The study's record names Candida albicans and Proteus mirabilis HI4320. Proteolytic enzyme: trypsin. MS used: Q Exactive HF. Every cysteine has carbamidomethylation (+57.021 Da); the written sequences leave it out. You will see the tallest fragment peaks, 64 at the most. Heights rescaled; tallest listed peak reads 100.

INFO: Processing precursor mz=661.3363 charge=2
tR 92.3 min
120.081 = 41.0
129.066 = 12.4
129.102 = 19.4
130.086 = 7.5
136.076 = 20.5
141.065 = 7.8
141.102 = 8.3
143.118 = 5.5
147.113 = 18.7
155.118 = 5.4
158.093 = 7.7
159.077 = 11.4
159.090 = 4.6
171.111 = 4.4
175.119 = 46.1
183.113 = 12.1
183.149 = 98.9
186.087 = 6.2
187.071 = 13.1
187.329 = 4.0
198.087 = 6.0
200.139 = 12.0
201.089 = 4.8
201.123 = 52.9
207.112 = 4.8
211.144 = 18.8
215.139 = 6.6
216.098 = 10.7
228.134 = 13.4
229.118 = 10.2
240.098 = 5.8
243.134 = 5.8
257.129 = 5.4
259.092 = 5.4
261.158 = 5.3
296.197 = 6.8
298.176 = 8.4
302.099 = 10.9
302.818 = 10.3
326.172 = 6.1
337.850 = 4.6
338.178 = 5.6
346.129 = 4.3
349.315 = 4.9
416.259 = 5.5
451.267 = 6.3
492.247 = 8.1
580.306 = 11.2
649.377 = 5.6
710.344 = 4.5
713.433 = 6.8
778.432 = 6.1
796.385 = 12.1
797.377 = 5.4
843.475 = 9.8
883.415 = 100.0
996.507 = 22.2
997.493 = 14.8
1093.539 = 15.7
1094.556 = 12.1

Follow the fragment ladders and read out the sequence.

The precursor appears at m/z 661.3363 with charge 2+; its neutral mass is 1320.658 Da.

y fragments, read from the C-terminus, starting with one water and one proton (19.018):
y1 175.119: +156.101 = R
y2 338.178: +163.059 = Y
y3 451.267: +113.089 = L/I
y4 580.306: +129.039 = E
y6 796.385: +216.079 = a mass that would fit D + T, or E + S
y7 883.415: +87.030 = S
y8 996.507: +113.092 = L/I
Last y ion to MH+: 325.16 = a gap (residues unknown)

b series, reading in from the N-terminus, initial value a proton (1.007):
b2 229.118: +228.111 = a mass that would fit D + L/I, or E + V, or M + P
b3 326.172: +97.054 = P

These steps get as far as [228.111]PLS[216.079]ELYR, leaving the gaps open. L is written for L/I.

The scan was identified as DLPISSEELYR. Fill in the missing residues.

228.111 = DL (calculated 228.111)
216.079 = SE (calculated 216.075)
The whole peptide comes to 1320.656 Da, against 1320.658 measured.

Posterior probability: 0.99
Labelled peaks:
m/z 136.076: imm. Y
m/z 158.093: y1-NH3
m/z 175.119: y1
m/z 201.123: a2
m/z 229.118: b2
m/z 298.176: a3
m/z 326.172: b3
m/z 338.178: y2
m/z 451.267: y3
m/z 580.306: y4
m/z 796.385: y6
m/z 883.415: y7
m/z 996.507: y8
m/z 1093.539: y9